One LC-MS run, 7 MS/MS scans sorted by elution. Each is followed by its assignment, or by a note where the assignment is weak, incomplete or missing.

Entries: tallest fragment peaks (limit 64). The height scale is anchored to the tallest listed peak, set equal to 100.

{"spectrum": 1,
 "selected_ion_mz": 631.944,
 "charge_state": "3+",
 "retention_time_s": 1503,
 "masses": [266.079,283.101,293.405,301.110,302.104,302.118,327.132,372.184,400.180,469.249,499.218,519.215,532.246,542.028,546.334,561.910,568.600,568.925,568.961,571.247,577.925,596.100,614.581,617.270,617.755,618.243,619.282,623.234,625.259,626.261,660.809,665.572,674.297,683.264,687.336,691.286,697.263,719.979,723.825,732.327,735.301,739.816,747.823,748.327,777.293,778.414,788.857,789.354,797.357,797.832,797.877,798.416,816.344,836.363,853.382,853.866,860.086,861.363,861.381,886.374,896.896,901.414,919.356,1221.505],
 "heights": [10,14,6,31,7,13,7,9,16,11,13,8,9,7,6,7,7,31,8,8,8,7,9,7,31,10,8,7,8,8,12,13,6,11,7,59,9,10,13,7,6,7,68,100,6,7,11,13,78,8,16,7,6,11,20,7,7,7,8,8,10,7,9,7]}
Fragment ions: 748.327 [y(12)(2+) iso1] | 797.357 [y(13)(2+)] | 747.823 [y(12)(2+)] | 691.286 [y(11)(2+)] | 301.110 [b(3)] | 400.180 [b(4)] | 283.101 [b(3)-H2O] | 372.184 [a(4)] | 519.215 [y(8)(2+)] | 626.261 [precursor-NH3(3+)] | 625.259 [y(10)-H2O(2+)] | 861.381 [y(14)(2+)]
Hits:
* DGQVINETSQHH(cam)DDLE (0.15)
* DGQVINETSQH(cam)HDDLE (0.15)
* other (0.70)

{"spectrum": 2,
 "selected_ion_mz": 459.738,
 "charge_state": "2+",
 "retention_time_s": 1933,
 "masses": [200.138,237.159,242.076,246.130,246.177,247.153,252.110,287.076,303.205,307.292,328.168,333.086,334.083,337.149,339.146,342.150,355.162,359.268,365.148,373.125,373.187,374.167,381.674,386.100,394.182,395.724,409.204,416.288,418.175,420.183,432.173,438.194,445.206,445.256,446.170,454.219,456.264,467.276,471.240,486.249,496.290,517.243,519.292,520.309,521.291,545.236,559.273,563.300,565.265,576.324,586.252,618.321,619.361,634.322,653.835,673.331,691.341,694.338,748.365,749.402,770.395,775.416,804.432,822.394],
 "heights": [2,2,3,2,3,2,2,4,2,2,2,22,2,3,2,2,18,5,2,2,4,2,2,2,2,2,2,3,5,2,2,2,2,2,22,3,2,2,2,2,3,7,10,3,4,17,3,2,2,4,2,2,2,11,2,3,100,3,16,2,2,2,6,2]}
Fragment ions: 691.341 [y(6)] | 446.170 [internal LGDC(cam)] | 333.086 [internal GDC(cam)] | 634.322 [y(5)] | 519.292 [y(4)] | 804.432 [y(7)] | 359.268 [y(3)] | 373.187 [internal C(cam)LV] | 246.177 [y(2)] | 673.331 [y(6)-H2O] | 200.138 [a(2)]
Hits:
* (cam)-GLGDC(cam)LVK (0.75)
* other (0.25)

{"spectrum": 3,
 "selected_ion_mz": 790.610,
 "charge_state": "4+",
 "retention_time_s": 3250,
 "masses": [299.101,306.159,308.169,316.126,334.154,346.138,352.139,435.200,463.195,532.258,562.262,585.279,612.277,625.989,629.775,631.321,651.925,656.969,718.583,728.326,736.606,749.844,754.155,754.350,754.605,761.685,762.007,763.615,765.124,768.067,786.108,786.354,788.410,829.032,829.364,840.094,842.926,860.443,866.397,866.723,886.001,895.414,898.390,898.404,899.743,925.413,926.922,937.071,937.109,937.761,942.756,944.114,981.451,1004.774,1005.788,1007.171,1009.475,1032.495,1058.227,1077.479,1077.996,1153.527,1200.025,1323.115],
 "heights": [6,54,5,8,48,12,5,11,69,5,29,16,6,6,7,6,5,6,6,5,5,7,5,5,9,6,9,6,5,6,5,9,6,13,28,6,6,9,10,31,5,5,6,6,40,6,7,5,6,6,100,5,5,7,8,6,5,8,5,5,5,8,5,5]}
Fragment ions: none made
Hits: unassigned

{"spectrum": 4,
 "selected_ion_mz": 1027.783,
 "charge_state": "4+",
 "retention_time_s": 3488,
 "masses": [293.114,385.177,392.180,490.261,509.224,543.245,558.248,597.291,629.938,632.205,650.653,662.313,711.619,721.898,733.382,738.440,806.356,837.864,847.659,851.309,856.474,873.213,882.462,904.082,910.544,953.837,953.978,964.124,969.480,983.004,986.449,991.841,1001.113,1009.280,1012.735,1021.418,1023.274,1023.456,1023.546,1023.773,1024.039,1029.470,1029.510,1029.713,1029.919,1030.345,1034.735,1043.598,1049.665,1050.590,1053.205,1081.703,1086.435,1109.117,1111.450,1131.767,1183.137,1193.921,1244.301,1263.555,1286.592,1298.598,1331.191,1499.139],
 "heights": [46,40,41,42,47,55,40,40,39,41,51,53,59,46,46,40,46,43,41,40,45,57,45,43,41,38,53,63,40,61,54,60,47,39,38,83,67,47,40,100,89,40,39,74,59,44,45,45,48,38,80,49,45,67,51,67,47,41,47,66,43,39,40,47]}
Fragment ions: none made
Hits: no reliable match

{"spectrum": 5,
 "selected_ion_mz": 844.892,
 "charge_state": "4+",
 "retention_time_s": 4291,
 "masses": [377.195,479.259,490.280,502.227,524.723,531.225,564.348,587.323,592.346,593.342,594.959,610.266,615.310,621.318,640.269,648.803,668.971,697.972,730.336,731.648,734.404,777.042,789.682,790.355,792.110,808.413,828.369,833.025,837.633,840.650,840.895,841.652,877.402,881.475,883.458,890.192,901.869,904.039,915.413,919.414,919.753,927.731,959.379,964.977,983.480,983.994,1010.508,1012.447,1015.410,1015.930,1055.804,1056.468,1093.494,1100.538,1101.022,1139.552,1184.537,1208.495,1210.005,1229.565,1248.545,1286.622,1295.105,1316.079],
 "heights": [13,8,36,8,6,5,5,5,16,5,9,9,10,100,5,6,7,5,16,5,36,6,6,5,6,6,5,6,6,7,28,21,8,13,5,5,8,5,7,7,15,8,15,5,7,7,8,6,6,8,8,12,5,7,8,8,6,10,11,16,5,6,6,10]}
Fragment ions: 621.318 [y(5)] | 490.280 [y(4)] | 734.404 [y(6)] | 592.346 [b(5)] | 919.753 [b(23)(3+) iso1] | 881.475 [y(7)] | 377.195 [y(3)] | 479.259 [b(4)] | 1010.508 [y(8)] | 919.414 [b(23)(3+)] | 840.650 [precursor-NH3(4+)] | 983.480 [b(17)(2+)] | 1100.538 [b(19)(2+)] | 789.682 [b(20)(3+)] | 1012.447 [y(25)(3+)] | 648.803 [b(11)(2+)] | 790.355 [b(14)-NH3(2+)] | 564.348 [a(5)] | 1248.545 [b(21)(2+)]
Hits:
* VIEHIMEDLDTNADKQLSFEEFIMLMAR + a calcium ion in place of two protons (+37.947 Da) (site open) (0.40)
* other (0.60)

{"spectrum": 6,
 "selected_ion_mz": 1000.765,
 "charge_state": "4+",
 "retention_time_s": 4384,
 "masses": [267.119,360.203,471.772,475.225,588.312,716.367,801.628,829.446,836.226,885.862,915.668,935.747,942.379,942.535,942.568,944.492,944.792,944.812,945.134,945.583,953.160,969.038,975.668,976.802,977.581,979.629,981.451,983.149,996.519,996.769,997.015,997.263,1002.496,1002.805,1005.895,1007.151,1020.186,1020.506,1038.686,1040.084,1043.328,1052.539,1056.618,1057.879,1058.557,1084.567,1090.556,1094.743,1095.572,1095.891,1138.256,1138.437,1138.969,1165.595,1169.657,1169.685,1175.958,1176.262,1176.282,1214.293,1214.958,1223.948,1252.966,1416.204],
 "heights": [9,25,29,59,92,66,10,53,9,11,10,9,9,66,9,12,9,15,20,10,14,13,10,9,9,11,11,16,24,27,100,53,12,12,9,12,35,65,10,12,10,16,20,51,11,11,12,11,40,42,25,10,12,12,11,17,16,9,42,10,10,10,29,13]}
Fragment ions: 588.312 [y(5)] | 716.367 [y(6)] | 942.535 [y(8)] | 475.225 [y(4)] | 829.446 [y(7)] | 471.772 [y(8)(2+)] | 360.203 [y(3)] | 969.038 [y(18)-H2O(2+)] | 1165.595 [b(19)(2+)] | 1169.657 [y(10)]
Hits:
* DYSQYYRTIEELQNKILTATVDNANILLQIDNAR as its M+1 isotope (0.35)
* DYSQYYRTIEELQNKILTATVDN(deam)ANILLQIDNAR (0.15)
* other (0.50)

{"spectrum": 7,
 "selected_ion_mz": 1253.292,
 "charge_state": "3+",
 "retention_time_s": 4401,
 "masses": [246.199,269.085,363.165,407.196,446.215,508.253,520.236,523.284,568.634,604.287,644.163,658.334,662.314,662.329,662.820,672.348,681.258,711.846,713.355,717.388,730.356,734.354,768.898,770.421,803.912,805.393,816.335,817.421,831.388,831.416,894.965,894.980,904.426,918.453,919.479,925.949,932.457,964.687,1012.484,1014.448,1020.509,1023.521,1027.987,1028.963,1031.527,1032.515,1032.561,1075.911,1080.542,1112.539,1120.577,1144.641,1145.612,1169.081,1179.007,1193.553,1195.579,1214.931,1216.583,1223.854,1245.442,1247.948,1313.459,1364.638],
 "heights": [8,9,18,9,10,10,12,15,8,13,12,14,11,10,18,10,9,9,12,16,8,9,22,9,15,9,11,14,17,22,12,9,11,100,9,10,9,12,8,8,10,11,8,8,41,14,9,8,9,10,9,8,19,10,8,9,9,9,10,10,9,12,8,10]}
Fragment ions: 918.453 [y(9)] | 1031.527 [y(10)] | 831.416 [y(8)] | 363.165 [internal TFN] | 717.388 [y(6)] | 817.421 [b(7)] | 1032.515 [b(9)] | 604.287 [y(5)] | 672.348 [b(6)-NH3] | 1195.579 [b(10)] | 1144.641 [y(11)]
Hits:
* (cam)-AAIQTFQNTYQVLAVTFNDTSDQIISGGIDNDIK (0.25)
* other (0.75)

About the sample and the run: The sample comes from Homo sapiens. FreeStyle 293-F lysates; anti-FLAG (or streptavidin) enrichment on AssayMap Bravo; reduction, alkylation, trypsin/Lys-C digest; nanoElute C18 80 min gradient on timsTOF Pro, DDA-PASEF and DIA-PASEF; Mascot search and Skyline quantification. Sample details: strain: FreeStyle 293-F; material: cells; treatment: vehicle (DMSO); time: 10 min. The protease here was trypsin.